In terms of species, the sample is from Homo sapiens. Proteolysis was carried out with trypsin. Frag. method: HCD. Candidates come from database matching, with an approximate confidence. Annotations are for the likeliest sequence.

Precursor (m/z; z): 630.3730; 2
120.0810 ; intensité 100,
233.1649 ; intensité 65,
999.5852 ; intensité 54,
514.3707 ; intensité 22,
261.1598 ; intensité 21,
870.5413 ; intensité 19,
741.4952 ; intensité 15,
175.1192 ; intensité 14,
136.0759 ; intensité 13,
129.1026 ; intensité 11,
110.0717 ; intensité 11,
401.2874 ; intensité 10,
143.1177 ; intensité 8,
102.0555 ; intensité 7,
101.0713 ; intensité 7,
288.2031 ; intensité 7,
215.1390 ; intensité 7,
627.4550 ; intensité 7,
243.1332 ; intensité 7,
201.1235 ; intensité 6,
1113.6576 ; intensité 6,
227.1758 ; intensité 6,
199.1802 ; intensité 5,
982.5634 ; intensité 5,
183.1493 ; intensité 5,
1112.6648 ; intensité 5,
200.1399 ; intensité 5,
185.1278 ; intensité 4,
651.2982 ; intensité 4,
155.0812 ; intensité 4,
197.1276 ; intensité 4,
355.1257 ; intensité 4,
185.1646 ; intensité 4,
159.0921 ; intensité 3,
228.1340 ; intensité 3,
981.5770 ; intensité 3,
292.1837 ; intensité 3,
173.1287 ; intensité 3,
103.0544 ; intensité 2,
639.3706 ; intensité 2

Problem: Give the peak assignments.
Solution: 175.1192 y1, 288.2031 y2, 401.2874 y3, 514.3707 y4, 627.4550 y5, 741.4952 y6, 870.5413 y7, 999.5852 y8, 1112.6648 y9, 261.1598 b2, 981.5770 y8-H2O, 982.5634 y8-NH3, 233.1649 a2, 199.1802 internal-IL-CO, 200.1399 internal-NI-CO, 215.1390 internal-LE-CO, 227.1758 internal-IL, 228.1340 internal-NI, 243.1332 internal-LE, 102.0555 immonium E, 120.0810 immonium F

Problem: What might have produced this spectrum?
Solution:
- FLEENILLLR | secure